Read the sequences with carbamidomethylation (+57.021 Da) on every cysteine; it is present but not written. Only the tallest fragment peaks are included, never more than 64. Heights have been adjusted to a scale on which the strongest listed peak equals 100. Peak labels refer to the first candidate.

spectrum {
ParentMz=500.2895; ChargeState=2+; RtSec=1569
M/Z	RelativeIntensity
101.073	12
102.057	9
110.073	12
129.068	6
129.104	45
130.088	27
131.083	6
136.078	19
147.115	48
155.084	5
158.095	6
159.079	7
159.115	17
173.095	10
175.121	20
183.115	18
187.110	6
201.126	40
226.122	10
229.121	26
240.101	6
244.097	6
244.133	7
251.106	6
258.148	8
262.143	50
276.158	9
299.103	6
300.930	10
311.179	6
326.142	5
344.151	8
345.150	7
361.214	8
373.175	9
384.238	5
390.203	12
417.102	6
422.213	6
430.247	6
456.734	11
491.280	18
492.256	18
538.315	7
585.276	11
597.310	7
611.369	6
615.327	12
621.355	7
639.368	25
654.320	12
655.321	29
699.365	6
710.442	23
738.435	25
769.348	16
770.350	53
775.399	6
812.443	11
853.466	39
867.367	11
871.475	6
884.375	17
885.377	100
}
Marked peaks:
ion	m/z
y1 +K	147.115
y2 +D	262.143
y3 +V	361.214
b4	384.238
b6 +PG	538.315
b7 +T	639.368
b8 +V	738.435
b9 +D	853.466
y1-H2O	129.104
y1-NH3	130.088
y2-H2O	244.133
b7-H2O	621.355
b7-H2O^2+	311.179
a7	611.369
a8	710.442
prec-H2O^2+	491.280
int(GTV)	258.148
int(GTVD)	373.175
Best match: RGIGPGTVDK (very high)
Monoisotopic mass: 998.5509 Da | Precursor error: +13.5 ppm | Explained intensity: 36% | Backbone bonds with an ion: 5 of 9 | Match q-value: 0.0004 | Observed mass: 998.564 Da | Order not fixed by the main ion series: R1-G4, P5-G6
Apparently also in the isolation window: IDDYTNEK (2+), giving b2 229.121, y2 276.158, b3 344.151, y3 390.203, y5 654.320, y6 769.348, y7 884.375

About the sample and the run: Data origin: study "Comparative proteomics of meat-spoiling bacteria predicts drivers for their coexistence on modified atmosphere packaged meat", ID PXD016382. Recorded for this sample: material: bacterial cells; medium: meat simulation medium; time: exponential growth phase. Enzymatic digestion was performed using trypsin. Mass spectrometer: Q Exactive HF-X. Fragmentation method: HCD.